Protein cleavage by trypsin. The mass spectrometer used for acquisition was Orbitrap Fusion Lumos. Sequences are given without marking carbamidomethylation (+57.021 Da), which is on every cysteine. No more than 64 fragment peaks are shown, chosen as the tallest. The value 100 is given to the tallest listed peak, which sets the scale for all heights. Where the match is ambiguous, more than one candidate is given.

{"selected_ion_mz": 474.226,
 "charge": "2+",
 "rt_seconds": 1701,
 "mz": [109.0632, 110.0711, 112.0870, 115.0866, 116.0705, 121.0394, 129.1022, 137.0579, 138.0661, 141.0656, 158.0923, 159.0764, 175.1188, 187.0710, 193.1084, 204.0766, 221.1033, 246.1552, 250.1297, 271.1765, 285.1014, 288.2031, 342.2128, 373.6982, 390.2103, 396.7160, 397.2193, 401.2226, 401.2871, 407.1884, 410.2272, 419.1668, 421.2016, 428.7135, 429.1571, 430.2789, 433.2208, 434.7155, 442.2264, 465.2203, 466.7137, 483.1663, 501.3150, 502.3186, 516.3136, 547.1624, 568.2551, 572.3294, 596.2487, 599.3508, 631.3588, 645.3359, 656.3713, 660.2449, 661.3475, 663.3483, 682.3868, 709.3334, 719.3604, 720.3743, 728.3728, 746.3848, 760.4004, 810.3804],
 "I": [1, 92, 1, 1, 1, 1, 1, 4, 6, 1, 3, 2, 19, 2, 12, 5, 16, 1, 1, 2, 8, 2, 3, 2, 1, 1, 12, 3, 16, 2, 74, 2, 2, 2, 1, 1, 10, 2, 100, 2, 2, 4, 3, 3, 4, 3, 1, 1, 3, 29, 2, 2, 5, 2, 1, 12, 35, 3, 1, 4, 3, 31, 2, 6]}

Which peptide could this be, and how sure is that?
HM[Oxidation]M[Oxidation]DLLR
Confidence: confident, 99%

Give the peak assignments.
ion	m/z
y1	175.1188
y2	288.2031
y3	401.2871
y4	516.3136
y5	663.3483
y6	810.3804
b2	285.1014
b4	547.1624
b5	660.2449
y1-NH3	158.0923
y2-NH3	271.1765
y5-CH4SO	599.3508
y5-H2O	645.3359
y6-CH4SO	746.3848
b2-CH4SO	221.1033
b4-CH4SO	483.1663
b5-CH4SO	596.2487
b6-CH4SO	709.3334
precursor-CH4SO++	442.2264
precursor-H2O++	465.2203
Imm-H	110.0711
Imm-R-NH3	112.0870